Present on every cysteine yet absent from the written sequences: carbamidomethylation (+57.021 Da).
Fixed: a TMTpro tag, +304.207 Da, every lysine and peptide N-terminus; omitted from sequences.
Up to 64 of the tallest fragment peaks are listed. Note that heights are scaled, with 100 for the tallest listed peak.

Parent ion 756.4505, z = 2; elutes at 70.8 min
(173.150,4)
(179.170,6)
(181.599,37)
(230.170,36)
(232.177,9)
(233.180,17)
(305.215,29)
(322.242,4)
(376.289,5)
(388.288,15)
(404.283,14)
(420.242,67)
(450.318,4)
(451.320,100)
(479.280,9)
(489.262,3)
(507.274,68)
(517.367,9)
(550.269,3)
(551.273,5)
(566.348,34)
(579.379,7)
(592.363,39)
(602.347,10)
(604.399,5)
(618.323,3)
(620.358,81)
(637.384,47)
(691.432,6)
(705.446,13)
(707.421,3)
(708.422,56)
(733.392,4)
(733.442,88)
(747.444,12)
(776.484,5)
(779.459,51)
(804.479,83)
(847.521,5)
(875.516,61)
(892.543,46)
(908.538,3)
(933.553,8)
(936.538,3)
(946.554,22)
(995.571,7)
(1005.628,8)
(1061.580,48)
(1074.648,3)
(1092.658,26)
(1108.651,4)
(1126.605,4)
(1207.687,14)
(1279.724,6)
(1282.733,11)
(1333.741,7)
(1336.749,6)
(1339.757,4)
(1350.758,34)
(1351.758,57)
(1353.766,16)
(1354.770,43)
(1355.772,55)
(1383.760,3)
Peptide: DSILAAADK
Confidence: 99%
Alternative assignments: none
PTMs: only the fixed ones; Theoretical neutral mass: 1510.8852 Da; Precursor error: +0.8 ppm; Matched intensity: 68%; Bonds covered: 8 of 8; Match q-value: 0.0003; Species: Mus musculus; Neutral mass: 1510.886 Da; Stretches of unproven order: none
Interpreted peaks:
305.215 tag ion
420.242 b1
451.320 y1
479.280 a2
489.262 b2-H2O
507.274 b2
566.348 y2
592.363 a3
602.347 b3-H2O
620.358 b3
637.384 y3
705.446 a4
708.422 y4
733.442 b4
747.444 p-H2O^2
776.484 a5
779.459 y5
804.479 b5
847.521 a6
875.516 b6
892.543 y6
946.554 b7
1005.628 y7
1061.580 b8
1074.648 y8-H2O
1092.658 y8
Likely co-fragmented peptide: VISSIEQK, charge 2, m/z 756.47; its peaks: b2 517.367, y2 579.379, b3 604.399, b4 691.432, y5 908.538, b6 933.553, y6 995.571, y7 1108.651

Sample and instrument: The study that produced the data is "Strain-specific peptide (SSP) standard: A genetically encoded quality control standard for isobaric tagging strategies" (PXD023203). In terms of species, the sample is from Mus musculus. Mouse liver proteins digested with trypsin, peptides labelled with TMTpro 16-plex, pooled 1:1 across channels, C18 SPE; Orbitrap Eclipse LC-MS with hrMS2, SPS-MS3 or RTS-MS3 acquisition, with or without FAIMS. Sample conditions: material: liver; mixed channels: liver from 8 mouse strains (129S1/SvImJ, A/J, C57BL/6J, CAST/EiJ, NOD/ShiLtJ, NZO/HlLtJ, PWK/PhJ, WSB/EiJ). Enzyme: trypsin. Acquisition: HCD on Orbitrap Eclipse.